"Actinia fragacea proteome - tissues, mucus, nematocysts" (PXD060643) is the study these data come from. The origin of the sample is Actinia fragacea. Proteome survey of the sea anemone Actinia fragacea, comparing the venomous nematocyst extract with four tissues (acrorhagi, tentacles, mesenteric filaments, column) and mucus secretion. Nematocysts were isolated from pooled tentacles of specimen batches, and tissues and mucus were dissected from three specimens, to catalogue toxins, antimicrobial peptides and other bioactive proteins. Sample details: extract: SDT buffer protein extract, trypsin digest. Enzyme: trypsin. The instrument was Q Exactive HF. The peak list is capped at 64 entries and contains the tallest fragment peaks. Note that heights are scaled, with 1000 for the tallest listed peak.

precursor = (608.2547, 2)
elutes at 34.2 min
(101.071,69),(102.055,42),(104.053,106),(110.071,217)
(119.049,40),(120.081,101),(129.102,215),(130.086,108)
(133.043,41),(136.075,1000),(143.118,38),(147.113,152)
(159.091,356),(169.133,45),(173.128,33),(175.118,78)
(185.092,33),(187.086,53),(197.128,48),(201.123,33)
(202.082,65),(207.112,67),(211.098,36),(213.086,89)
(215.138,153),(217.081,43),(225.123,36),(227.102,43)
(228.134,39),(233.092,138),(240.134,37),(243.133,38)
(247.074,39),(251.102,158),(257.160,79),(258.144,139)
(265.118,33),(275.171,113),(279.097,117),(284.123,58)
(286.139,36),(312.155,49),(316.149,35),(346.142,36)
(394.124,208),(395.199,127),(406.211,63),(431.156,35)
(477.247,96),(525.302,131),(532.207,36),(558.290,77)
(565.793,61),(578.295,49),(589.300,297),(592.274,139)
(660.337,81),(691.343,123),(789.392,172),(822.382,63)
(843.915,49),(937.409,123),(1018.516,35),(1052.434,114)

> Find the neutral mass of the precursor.
1214.495 Da, the result of (m/z minus 1.00728) times 2.

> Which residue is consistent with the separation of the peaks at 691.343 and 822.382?
The peaks are 131.039 apart, matching methionine (M) with residue mass 131.040.

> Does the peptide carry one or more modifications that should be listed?
No, nothing to report.

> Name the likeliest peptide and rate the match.
YDDMVDAMQK
Confidence: almost certain
Competing matches: none in contention

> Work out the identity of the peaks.
- 101.071: Q immonium
- 104.053: M immonium
- 129.102: y1-H2O+
- 130.086: y1-NH3+
- 136.075: Y immonium
- 147.113: y1+
- 247.074: int(DM)
- 251.102: a2+
- 257.160: y2-H2O+
- 258.144: y2-NH3+
- 275.171: y2+
- 279.097: b2+
- 286.139: int(VDA)
- 346.142: int(DMV)
- 394.124: b3+
- 406.211: y3+
- 477.247: y4+
- 592.274: y5+
- 691.343: y6+
- 822.382: y7+
- 937.409: y8+
- 1052.434: y9+

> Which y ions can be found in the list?
y1, y2, y3, y4, y5, y6, y7, y8 and y9.

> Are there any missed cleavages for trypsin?
No missed sites.